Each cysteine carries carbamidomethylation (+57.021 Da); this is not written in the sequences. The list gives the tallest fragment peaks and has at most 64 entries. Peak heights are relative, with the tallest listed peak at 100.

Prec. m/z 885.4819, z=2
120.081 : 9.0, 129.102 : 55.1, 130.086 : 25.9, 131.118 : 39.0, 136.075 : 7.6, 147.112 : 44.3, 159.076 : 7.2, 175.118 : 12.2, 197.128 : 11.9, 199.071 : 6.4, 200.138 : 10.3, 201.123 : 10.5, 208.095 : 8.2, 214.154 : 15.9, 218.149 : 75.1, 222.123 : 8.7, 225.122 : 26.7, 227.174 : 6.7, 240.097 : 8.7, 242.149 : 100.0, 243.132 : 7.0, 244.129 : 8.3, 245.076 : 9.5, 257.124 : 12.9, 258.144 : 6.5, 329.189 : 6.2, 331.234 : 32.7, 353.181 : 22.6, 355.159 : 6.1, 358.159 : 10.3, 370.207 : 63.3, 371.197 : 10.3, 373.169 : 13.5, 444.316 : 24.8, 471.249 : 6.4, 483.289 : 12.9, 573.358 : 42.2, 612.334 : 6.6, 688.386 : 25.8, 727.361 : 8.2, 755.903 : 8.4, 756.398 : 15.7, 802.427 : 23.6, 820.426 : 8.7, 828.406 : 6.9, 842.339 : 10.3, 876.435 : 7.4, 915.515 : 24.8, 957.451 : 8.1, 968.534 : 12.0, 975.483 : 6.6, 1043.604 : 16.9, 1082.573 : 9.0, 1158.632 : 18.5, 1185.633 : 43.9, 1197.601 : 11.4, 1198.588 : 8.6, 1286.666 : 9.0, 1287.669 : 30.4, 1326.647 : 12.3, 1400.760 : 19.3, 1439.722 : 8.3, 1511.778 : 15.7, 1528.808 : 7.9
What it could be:
  LQQLEDKLNN[+0.9840]ELLAK (prob. 99%)
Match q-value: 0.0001
Precursor neutral mass: 1768.949 Da
Explained peaks:
mz,ion
129.102,y1-H2O
130.086,y1-NH3
147.112,y1
200.138,y2-H2O
201.123,y2-NH3
214.154,a2
218.149,y2
225.122,b2-NH3
227.174,int. LL
242.149,b2
243.132,int. LE
244.129,int. DK
245.076,int. ED
257.124,int. QQ
331.234,y3
353.181,b3-NH3
355.159,int. EDK-H2O
358.159,int. LED
370.207,b3
373.169,int. EDK
444.316,y4
483.289,b4
573.358,y5
612.334,b5
688.386,y6
727.361,b6
755.903,y13-H2O^2+
756.398,y13-NH3^2+
802.427,y7
820.426,y14-NH3^2+
915.515,y8
968.534,b8
1043.604,y9
1082.573,b9
1158.632,y10
1197.601,b10
1287.669,y11
1326.647,b11
1400.760,y12
1439.722,b12
1511.778,y13-NH3
1528.808,y13

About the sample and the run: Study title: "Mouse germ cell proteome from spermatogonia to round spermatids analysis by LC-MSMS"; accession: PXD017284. The material is from Mus musculus. Sample details: material: male germ cells; fraction: fraction 1. Proteolysis: trypsin. Fragmentation by HCD; spectra measured on Q Exactive HF.